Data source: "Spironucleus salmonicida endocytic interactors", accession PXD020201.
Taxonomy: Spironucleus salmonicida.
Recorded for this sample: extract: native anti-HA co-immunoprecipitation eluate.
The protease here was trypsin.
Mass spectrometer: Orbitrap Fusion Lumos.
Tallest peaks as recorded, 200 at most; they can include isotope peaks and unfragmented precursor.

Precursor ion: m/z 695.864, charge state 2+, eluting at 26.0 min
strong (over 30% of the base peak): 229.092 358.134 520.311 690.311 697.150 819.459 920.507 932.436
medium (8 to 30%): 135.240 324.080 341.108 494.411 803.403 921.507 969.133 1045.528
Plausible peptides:
1) NNELTVAEPYLK: 0.90
Modifications: none
Bonds covered: 5 of 11
Species: Spironucleus salmonicida
Observed mass: 1389.713 Da
Annotation: 229.09 (b2), 341.11 (b3-NH3), 358.13 (b3), 520.31 (y4), 819.46 (y7), 920.51 (y8), 921.51 (y8 M+1)
Apparently also in the isolation window: EAFLELNASDQR (2+), giving 690.31 (y6), 803.40 (y7), 932.44 (y8), 1045.53 (y9)